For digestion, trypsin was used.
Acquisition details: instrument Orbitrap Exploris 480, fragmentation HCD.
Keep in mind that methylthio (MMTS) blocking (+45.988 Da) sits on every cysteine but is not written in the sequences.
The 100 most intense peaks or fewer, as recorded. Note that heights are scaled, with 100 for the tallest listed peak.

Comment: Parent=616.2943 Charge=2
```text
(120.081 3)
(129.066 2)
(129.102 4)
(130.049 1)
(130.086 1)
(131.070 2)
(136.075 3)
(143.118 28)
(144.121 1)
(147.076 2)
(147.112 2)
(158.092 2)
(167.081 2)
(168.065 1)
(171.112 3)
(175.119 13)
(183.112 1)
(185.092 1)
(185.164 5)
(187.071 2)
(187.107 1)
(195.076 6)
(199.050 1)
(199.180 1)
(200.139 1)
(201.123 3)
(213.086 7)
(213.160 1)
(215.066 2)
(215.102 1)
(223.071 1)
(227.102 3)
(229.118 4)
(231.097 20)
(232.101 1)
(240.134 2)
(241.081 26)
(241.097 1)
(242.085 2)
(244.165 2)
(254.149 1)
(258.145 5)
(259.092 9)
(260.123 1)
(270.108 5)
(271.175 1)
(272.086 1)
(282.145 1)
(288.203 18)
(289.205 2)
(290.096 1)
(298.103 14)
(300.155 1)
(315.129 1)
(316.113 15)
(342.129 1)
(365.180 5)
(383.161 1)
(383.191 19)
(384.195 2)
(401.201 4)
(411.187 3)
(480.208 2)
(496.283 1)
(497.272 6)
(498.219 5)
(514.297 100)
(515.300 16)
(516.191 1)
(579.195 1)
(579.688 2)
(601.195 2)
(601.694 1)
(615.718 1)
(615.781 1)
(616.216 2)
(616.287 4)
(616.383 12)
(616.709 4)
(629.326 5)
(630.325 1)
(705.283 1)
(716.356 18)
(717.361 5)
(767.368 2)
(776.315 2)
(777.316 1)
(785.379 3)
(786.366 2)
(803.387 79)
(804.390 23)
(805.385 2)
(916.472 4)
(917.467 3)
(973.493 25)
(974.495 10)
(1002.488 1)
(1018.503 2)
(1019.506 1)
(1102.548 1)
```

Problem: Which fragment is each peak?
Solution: 175.119 [y1]; 288.203 [y2]; 514.297 [y4]; 629.326 [y5]; 716.356 [y6]; 803.387 [y7]; 916.472 [y8]; 973.493 [y9]; 259.092 [b2]; 316.113 [b3]; 158.092 [y1-NH3]; 271.175 [y2-NH3]; 496.283 [y4-H2O]; 497.272 [y4-NH3]; 785.379 [y7-H2O]; 786.366 [y7-NH3]; 241.081 [b2-H2O]; 298.103 [b3-H2O]; 411.187 [b4-H2O]; 498.219 [b5-H2O]; 231.097 [a2]; 143.118 [internal GI-CO]; 171.112 [internal GI]; 183.112 [internal IS-H2O]; 185.092 [internal DP-CO]; 187.071 [internal EG]; 201.123 [internal IS]; 213.086 [internal DP]; 227.102 [internal PE]; 240.134 [internal GIS-H2O]; 258.145 [internal GIS]; 272.086 [internal SSD-H2O]; 282.145 [internal EGI-H2O]; 290.096 [internal SSD]; 300.155 [internal EGI]; 342.129 [internal DPE]; 144.121 [internal GI-CO isotope]; 232.101 [a2 isotope]; 242.085 [b2-H2O isotope]; 289.205 [y2 isotope]; 515.300 [y4 isotope]; 630.325 [y5 isotope]; 717.361 [y6 isotope]; 804.390 [y7 isotope]; 974.495 [y9 isotope]

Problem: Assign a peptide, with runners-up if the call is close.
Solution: EEGISSDPELR
Confidence in the match: 99%

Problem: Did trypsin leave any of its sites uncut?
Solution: Zero missed sites.

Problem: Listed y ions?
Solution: y1, y2, y4, y5, y6, y7, y8 and y9.